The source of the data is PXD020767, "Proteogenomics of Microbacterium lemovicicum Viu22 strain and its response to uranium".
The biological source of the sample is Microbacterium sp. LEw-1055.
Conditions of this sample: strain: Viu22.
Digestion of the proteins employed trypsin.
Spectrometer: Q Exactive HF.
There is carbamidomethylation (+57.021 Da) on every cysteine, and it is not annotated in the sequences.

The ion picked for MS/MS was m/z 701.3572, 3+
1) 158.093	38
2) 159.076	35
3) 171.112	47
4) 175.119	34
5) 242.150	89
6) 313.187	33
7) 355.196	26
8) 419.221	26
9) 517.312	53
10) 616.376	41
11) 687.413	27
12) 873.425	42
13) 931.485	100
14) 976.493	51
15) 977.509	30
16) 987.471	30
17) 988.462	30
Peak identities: [(175.119, "y1 +R"), (517.312, "y5"), (616.376, "y6 +V"), (687.413, "y7 +A"), (931.485, "y9 +DE"), (159.076, "b2 +TG"), (873.425, "b9"), (987.471, "b10 +N"), (158.093, "y1-NH3"), (171.112, "internal AV"), (242.150, "internal IGA")]
Hits:
#1 TGAGRPFADNLADEAVTIGAR [90%]
Molecular formula: C89H144N28O31 | Matched intensity: 73% | Cleavages seen: 8 of 20 | Observed mass: 2101.050 Da | Order not fixed by the main ion series: T1-G2, A3-D9, L11-A12, D13-E14, T17-A20